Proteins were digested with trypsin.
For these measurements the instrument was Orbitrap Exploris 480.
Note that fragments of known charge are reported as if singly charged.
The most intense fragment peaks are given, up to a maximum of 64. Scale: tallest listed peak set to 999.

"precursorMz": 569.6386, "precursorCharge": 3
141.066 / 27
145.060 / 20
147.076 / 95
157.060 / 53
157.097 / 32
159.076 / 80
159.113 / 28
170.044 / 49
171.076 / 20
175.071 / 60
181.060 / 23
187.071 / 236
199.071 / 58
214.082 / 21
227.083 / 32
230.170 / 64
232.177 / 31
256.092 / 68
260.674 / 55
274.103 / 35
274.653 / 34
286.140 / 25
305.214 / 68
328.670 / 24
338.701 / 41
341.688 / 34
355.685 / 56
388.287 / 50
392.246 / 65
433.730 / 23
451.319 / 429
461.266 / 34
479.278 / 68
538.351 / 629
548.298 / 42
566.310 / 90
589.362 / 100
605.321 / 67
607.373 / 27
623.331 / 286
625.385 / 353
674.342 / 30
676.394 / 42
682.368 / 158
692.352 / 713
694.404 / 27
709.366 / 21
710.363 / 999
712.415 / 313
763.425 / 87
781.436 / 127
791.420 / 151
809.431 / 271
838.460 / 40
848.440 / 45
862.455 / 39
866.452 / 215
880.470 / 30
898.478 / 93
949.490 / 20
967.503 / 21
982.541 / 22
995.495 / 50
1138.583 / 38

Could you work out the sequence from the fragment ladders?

From precursor m/z 569.6386 and charge 3+, the neutral mass comes to 1705.894 Da.

y ions in order from the C-terminus, measured from water plus a proton (19.018):
y1 451.319: +432.301 = K(+304.21)
y2 538.351: +87.032 = S
y3 625.385: +87.034 = S
y4 712.415: +87.030 = S
y 898.478: +186.063 = a gap, perhaps W, or A + D, or E + G
Delta mass, final y ion to intact peptide (MH+): 808.42 = unidentified residues

With a proton (1.007) as the starting point, the b ladder from the N-terminus reads:
b1 392.246: +391.239 = S with the terminal +304.21
b2 479.278: +87.032 = S
b3 566.310: +87.032 = S
b4 623.331: +57.021 = G
b5 710.363: +87.032 = S
b6 809.431: +99.068 = V
b7 866.452: +57.021 = G
b8 995.495: +129.043 = E

The spectrum is assigned to [TMTpro]-SSSGSVGESSSK[TMTpro], calculated mass 1705.898 Da.

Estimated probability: 99%
Peak labels: 145.060 -> internal SG; 147.076 -> internal SS-28; 157.060 -> internal SS-18; 157.097 -> internal VG; 159.076 -> internal GE-28; 175.071 -> internal SS; 187.071 -> internal GE; 256.092 -> internal GES-18; 260.674 -> y2-18^2+; 274.103 -> internal GES; 286.140 -> internal VGE; 305.214 -> cleaved tag; 392.246 -> b1; 451.319 -> y1; 461.266 -> b2-18; 479.278 -> b2; 538.351 -> y2; 548.298 -> b3-18; 566.310 -> b3; 605.321 -> b4-18; 607.373 -> y3-18; 623.331 -> b4; 625.385 -> y3; 682.368 -> a5; 692.352 -> b5-18; 694.404 -> y4-18; 710.363 -> b5; 712.415 -> y4; 781.436 -> a6; 791.420 -> b6-18; 809.431 -> b6; 838.460 -> a7; 848.440 -> b7-18; 866.452 -> b7; 880.470 -> y6-18; 898.478 -> y6; 967.503 -> a8; 995.495 -> b8